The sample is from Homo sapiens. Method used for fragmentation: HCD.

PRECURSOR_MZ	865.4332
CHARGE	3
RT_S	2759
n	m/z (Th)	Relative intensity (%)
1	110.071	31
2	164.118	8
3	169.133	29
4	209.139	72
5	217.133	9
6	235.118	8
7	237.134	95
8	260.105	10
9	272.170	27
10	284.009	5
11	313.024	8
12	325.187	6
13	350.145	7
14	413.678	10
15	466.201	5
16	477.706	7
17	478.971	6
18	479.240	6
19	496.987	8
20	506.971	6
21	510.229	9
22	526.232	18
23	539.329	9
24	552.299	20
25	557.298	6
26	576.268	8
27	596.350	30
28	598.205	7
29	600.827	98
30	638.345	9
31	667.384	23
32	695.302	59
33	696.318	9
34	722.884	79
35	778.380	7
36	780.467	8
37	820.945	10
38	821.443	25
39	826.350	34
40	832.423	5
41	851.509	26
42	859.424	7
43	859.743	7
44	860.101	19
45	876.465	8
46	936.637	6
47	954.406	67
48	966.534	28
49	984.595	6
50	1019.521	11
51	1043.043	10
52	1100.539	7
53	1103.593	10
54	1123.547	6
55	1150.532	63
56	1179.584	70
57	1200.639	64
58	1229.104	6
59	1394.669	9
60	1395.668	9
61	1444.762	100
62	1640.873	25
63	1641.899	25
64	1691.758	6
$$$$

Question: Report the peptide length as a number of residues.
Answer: Number of residues: 25.

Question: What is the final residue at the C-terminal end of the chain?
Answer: Arginine, symbol R.

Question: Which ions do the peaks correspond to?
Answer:
1444.762,y14+
600.827,y12++
237.134,b2+
722.884,y14++
209.139,a2+
1179.584,y23++
954.406,b9+
1200.639,y12+
1150.532,b11+
695.302,b7+
826.350,b8+
110.071,imm H
596.350,y6+
966.534,y10+
272.170,y2+
851.509,y9+
1640.873,y16+
667.384,y7+
552.299,y11++
526.232,b10++
260.105,internal QM
820.945,y16++
1043.043,y20++
1103.593,y11+
413.678,b8++
539.329,y5+
510.229,b5+
235.118,internal PH
876.465,y17-NH3++
780.467,y8+
350.145,internal PHD
1100.539,y21++
477.706,b9++
859.424,prec-H2O+++
1229.104,y24++
325.187,internal QPV
479.240,internal PFPH

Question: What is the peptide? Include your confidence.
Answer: HVSADGQMQPVPFPHDALAGPGIPR, 99%

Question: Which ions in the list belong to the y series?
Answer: y2, y5, y6, y7, y8, y9, y10, y11, y12, y14, y16, y20, y21, y23 and y24.

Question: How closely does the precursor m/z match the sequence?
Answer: Against the calculated m/z of 865.4359, the error is -3.2 ppm.

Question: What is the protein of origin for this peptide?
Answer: Transducin-like enhancer protein 3 (TLE3, Q04726), residues 451 to 475.